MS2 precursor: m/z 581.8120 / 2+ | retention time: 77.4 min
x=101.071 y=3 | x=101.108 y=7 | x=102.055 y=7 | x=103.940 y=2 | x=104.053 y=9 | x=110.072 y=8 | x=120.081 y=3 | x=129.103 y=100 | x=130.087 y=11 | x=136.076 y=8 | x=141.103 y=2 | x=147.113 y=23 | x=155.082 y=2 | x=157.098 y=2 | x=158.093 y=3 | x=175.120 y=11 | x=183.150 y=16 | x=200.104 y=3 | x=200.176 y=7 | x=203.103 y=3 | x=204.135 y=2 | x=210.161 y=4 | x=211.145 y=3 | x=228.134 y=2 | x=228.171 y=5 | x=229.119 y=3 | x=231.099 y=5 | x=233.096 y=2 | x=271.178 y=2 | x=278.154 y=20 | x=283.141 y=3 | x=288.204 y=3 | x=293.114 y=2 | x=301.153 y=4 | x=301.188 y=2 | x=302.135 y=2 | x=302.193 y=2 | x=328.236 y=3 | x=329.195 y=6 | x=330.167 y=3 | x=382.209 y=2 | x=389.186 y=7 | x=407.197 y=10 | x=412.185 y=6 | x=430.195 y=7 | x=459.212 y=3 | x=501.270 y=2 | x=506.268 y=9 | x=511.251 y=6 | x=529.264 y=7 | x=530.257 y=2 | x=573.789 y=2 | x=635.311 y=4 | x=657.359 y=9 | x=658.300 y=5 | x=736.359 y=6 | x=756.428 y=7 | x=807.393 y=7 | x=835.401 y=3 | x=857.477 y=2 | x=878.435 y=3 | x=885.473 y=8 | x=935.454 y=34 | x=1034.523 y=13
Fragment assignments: 101.108: a1+ | 102.055: imm E | 104.053: imm M | 129.103: y1-H2O+ | 130.087: y1-NH3+ | 147.113: y1+ | 157.098: int(VG) | 200.104: int(GAA) | 200.176: a2+ | 203.103: int(TE-CO) | 210.161: b2-H2O+ | 211.145: b2-NH3+ | 228.134: int(VGA) | 228.171: b2+ | 229.119: int(EV) | 231.099: int(TE) | 278.154: y2+ | 301.153: int(GAAT) | 302.135: int(ATE) | 330.167: int(TEV) | 389.186: y3-H2O+ | 407.197: y3+ | 459.212: int(TEVE) | 506.268: y4+ | 635.311: y5+ | 657.359: b7+ | 736.359: y6+ | 756.428: b8+ | 807.393: y7+ | 857.477: a9+ | 878.435: y8+ | 885.473: b9+ | 935.454: y9+ | 1034.523: y10+
Leading candidate: KVGAATEVEMK
Reliability: firm
PTMs: none; Molecular formula: C49H87N13O17S; Calculated mass: 1161.6064 Da; Cleavages seen: 10 of 10; Termini: one end was not made by the enzyme; Order not fixed by the main ion series: none

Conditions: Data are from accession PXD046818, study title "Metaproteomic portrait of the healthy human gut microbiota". Protein cleavage by trypsin. Precursors were fragmented using HCD; instrument: orbitrap.